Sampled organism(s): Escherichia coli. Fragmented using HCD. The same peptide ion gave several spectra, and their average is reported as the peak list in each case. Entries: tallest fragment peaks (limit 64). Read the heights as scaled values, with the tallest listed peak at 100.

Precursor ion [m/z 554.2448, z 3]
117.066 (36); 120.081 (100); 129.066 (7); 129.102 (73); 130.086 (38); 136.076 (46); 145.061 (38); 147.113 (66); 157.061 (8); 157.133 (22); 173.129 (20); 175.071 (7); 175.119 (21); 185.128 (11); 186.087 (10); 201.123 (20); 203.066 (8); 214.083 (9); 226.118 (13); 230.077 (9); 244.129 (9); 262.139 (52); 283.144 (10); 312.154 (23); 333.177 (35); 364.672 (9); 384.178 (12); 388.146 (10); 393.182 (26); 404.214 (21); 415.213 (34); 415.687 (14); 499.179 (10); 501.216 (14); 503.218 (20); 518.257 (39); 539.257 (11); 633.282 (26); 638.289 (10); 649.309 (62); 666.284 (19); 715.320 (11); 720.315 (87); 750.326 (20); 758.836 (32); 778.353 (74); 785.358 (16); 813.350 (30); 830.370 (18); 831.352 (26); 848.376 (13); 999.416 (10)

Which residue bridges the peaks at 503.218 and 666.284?
The step is 163.066; tyrosine (Y) has residue mass 163.063 and matches it.

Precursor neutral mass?
By the relation M = (m/z − 1.00728) × 3, M is 1659.713 Da.

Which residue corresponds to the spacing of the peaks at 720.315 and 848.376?
Measured gap 128.061 versus residue mass 128.059: a match to glutamine (Q).

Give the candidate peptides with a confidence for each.
* GSSDRYFQSDNAADK (confident, 99%)

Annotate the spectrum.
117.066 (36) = a2; 120.081 (100) = immonium F; 129.066 (7) = n/a; 129.102 (73) = y1-H2O; 130.086 (38) = y1-NH3; 136.076 (46) = immonium Y; 145.061 (38) = b2; 147.113 (66) = y1; 157.061 (8) = int. SS-H2O; 157.133 (22) = n/a; 173.129 (20) = n/a; 175.071 (7) = int. SS; 175.119 (21) = n/a; 185.128 (11) = n/a; 186.087 (10) = int. NA; 201.123 (20) = n/a; 203.066 (8) = int. SD; 214.083 (9) = b3-H2O; 226.118 (13) = n/a; 230.077 (9) = int. DN; 244.129 (9) = y2-H2O; 262.139 (52) = y2; 283.144 (10) = n/a; 312.154 (23) = n/a; 333.177 (35) = y3; 364.672 (9) = n/a; 384.178 (12) = n/a; 388.146 (10) = int. SDNA; 393.182 (26) = n/a; 404.214 (21) = y4; 415.213 (34) = n/a; 415.687 (14) = y8-H2O(2+); 499.179 (10) = n/a; 501.216 (14) = n/a; 503.218 (20) = b5; 518.257 (39) = y5; 539.257 (11) = n/a; 633.282 (26) = y6; 638.289 (10) = a6; 649.309 (62) = n/a; 666.284 (19) = b6; 715.320 (11) = y12(2+); 720.315 (87) = y7; 750.326 (20) = y13-NH3(2+); 758.836 (32) = y13(2+); 778.353 (74) = n/a; 785.358 (16) = a7; 813.350 (30) = b7; 830.370 (18) = y8-H2O; 831.352 (26) = y8-NH3; 848.376 (13) = y8; 999.416 (10) = n/a

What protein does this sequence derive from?
Inosine-5'-monophosphate dehydrogenase (guaB, P0ADG7), residues 397 to 411.